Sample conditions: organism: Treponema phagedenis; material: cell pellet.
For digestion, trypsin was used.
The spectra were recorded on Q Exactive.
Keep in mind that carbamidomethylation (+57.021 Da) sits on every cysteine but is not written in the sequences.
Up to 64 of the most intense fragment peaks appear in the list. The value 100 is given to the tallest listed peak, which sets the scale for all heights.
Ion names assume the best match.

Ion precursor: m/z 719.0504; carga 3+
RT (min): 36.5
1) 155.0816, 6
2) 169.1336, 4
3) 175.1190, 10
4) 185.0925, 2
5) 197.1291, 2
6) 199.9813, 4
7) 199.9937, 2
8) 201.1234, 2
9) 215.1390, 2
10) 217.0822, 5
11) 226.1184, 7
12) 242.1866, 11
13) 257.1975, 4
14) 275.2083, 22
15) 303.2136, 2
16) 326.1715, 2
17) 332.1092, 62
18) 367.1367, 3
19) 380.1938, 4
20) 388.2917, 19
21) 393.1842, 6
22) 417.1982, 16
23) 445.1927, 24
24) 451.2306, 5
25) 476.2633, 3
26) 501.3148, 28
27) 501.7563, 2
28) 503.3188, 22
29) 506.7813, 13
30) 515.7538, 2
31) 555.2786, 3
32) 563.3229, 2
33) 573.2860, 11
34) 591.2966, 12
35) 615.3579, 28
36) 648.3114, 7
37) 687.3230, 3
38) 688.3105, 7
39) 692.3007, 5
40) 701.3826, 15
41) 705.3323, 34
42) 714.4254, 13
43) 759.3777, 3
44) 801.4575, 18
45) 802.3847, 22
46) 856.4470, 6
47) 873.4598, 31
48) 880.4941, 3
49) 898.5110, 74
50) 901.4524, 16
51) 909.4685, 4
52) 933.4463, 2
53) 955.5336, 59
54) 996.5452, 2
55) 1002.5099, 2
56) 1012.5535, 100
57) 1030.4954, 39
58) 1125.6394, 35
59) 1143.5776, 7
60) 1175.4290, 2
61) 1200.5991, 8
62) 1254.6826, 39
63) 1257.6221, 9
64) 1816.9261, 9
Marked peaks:
155.0816	b2+
169.1336	int(PV-CO)
175.1190	y1+
185.0925	int(PS)
197.1291	int(PV)
226.1184	b3+
303.2136	y2+
326.1715	int(PVE)
367.1367	int(HDN)
393.1842	b8-NH3++
451.2306	b9++
476.2633	b5+
501.3148	y4+
506.7813	y10++
515.7538	b10++
563.3229	y11++
615.3579	y5+
648.3114	int(PALHDN)
687.3230	b7-H2O+
688.3105	b7-NH3+
705.3323	b7+
714.4254	y6+
801.4575	y7+
802.3847	b8+
873.4598	a9+
880.4941	y8-H2O+
898.5110	y8+
901.4524	b9+
955.5336	y9+
1012.5535	y10+
1030.4954	b10+
1125.6394	y11+
1143.5776	b11+
1200.5991	b12+
1254.6826	y12+
1257.6221	b13+
1816.9261	y17+
Match: GPALHDNPVELGGPSVNPTKR, 0.99
Modifications: none; Formula: C93H151N29O30; Monoisotopic mass: 2154.1182 Da; Matched intensity: 71%; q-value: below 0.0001; Source protein: V-type ATP synthase beta chain (atpB, A0A0B7GT84); Residues: 97-117